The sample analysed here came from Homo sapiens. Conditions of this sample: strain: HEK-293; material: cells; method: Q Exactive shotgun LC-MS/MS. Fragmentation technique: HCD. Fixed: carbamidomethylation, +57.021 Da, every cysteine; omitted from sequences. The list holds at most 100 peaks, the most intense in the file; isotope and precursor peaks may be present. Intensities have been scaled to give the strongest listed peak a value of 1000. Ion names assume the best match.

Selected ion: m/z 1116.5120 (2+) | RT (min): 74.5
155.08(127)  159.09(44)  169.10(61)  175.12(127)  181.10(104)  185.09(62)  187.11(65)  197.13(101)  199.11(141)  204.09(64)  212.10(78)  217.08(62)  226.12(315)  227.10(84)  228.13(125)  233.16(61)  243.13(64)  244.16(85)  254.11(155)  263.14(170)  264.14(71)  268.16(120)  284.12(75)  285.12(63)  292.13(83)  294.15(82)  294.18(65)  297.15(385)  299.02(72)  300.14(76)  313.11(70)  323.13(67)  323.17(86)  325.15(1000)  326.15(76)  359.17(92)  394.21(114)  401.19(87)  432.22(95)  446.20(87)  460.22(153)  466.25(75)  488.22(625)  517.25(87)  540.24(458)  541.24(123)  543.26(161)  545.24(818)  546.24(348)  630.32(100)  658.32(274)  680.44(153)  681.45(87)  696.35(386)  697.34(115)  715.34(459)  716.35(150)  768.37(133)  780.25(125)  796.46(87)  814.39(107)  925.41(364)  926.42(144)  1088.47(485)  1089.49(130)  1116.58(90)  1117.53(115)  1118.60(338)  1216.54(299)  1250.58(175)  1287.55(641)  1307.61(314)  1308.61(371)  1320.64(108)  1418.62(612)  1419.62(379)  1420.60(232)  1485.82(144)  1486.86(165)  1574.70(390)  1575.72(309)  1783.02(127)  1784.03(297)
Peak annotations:
- 263.14: y2 +PF
- 696.35: y5 +NYR
- 925.41: y8 +GGD
- 1088.47: y9 +Y
- 1216.54: y10 +Q
- 1287.55: y11 +A
- 1418.62: y12 +M
- 1574.70: y14 +GV
- 254.11: b3 +(-17.03)-QAA
- 325.15: b4 +A
- 488.22: b5 +Y
- 545.24: b6 +G
- 658.32: b7 +L
- 715.34: b8 +G
- 1307.61: b13
- 697.34: b8-H2O
- 155.08: a2
- 226.12: a3
- 297.15: a4
- 460.22: a5
- 630.32: a7
- 228.13: int. GLG
- 292.13: int. QY
- 264.14: y2 M+1
- 326.15: b4 M+1
- 546.24: b6 M+1
- 716.35: b8 M+1
- 926.42: y8 M+1
- 1308.61: b13 M+1
- 1419.62: y12 M+1
Assignment: (-17.03)-QAAAYGLGVMAQYGGDNYRPF, probability 99%
Modified residues: cyclisation to pyroglutamate on the N-terminus
Formula: C101H142N26O30S
Calculated mass: 2231.0106 Da
Bond coverage: 13 of 20
Observed mass: 2231.009 Da
Order not shown by the fragments: Q1-A3, G14-D16, N17-R19, P20-F21